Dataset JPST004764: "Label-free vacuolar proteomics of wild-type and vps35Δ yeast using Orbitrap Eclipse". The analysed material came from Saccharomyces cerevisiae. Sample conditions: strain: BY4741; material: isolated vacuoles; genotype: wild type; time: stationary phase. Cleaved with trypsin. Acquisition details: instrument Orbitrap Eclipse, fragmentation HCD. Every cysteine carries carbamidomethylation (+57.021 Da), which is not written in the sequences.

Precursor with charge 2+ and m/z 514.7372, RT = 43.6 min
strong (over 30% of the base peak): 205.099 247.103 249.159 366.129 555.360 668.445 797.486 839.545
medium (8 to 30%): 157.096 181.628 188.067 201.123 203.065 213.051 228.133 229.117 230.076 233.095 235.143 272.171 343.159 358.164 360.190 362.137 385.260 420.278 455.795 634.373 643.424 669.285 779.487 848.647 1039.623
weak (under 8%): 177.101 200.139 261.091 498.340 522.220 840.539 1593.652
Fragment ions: 247.103 -> y2+ +NN, 360.190 -> y3+ +I, 203.065 -> b2+ +SD, 366.129 -> b3+ +Y, 522.220 -> b5+ +VG, 669.285 -> b6+ +F, 230.076 -> y2-NH3+, 343.159 -> y3-NH3+
Peptide: SDYVGFINN
ID confidence: high, 99%
Modified residues: none
Theoretical neutral mass: 1027.4611 Da
Precursor error: -1.2 ppm
Bonds covered: 5 of 8
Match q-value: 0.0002
Protein: Aminopeptidase Y (APE3, P37302)
Termini: one end was not made by the enzyme